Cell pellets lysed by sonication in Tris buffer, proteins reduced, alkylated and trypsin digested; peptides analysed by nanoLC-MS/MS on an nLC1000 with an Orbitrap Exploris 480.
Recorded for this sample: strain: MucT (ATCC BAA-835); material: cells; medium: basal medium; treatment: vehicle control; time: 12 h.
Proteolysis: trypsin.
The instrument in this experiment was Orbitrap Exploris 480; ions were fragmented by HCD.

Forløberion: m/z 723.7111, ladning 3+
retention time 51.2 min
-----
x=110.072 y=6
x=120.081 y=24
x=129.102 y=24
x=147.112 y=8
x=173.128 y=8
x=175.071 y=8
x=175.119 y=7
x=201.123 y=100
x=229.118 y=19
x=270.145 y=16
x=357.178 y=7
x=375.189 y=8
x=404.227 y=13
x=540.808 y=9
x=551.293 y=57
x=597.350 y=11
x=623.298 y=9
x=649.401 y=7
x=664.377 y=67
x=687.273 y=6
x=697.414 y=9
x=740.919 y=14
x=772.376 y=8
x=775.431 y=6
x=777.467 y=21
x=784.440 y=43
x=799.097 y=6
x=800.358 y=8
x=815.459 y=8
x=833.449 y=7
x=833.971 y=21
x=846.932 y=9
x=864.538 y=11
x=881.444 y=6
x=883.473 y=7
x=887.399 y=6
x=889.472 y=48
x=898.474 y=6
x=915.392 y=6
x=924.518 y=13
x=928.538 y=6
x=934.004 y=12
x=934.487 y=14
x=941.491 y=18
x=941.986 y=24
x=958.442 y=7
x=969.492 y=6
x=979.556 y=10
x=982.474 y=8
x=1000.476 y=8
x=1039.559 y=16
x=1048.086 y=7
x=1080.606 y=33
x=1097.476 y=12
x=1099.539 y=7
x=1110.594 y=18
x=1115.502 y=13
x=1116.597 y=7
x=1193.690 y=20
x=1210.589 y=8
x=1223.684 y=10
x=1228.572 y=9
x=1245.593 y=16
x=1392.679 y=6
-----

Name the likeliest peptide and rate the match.
#1 SSISEEANKLADFILFTQR [99%]

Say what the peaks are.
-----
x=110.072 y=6 n/a
x=120.081 y=24 F immonium
x=129.102 y=24 n/a
x=147.112 y=8 n/a
x=173.128 y=8 int(SI-CO)
x=175.071 y=8 b2
x=175.119 y=7 y1
x=201.123 y=100 int(SI)
x=229.118 y=19 n/a
x=270.145 y=16 b3-H2O
x=357.178 y=7 b4-H2O
x=375.189 y=8 b4
x=404.227 y=13 y3
x=540.808 y=9 n/a
x=551.293 y=57 y4
x=597.350 y=11 n/a
x=623.298 y=9 b12²⁺
x=649.401 y=7 n/a
x=664.377 y=67 y5
x=687.273 y=6 n/a
x=697.414 y=9 n/a
x=740.919 y=14 n/a
x=772.376 y=8 n/a
x=775.431 y=6 n/a
x=777.467 y=21 y6
x=784.440 y=43 n/a
x=799.097 y=6 n/a
x=800.358 y=8 n/a
x=815.459 y=8 n/a
x=833.449 y=7 y14²⁺
x=833.971 y=21 n/a
x=846.932 y=9 n/a
x=864.538 y=11 n/a
x=881.444 y=6 n/a
x=883.473 y=7 n/a
x=887.399 y=6 n/a
x=889.472 y=48 y15-NH3²⁺
x=898.474 y=6 n/a
x=915.392 y=6 n/a
x=924.518 y=13 y7
x=928.538 y=6 n/a
x=934.004 y=12 n/a
x=934.487 y=14 n/a
x=941.491 y=18 y16²⁺
x=941.986 y=24 y16²⁺ iso1
x=958.442 y=7 n/a
x=969.492 y=6 n/a
x=979.556 y=10 n/a
x=982.474 y=8 n/a
x=1000.476 y=8 n/a
x=1039.559 y=16 y8
x=1048.086 y=7 n/a
x=1080.606 y=33 n/a
x=1097.476 y=12 n/a
x=1099.539 y=7 n/a
x=1110.594 y=18 y9
x=1115.502 y=13 n/a
x=1116.597 y=7 n/a
x=1193.690 y=20 n/a
x=1210.589 y=8 n/a
x=1223.684 y=10 y10
x=1228.572 y=9 b12-NH3
x=1245.593 y=16 b12
x=1392.679 y=6 b13
-----
Looks chimeric with: DLGDVYHDISLVSSSLLTDSKFGGLKK, charge 4, m/z 724.38; its peaks: y1 147.112, b2 229.118, y6 649.401, b7 800.358, y9 979.556, y10 1080.606, b10 1115.502, y11 1193.690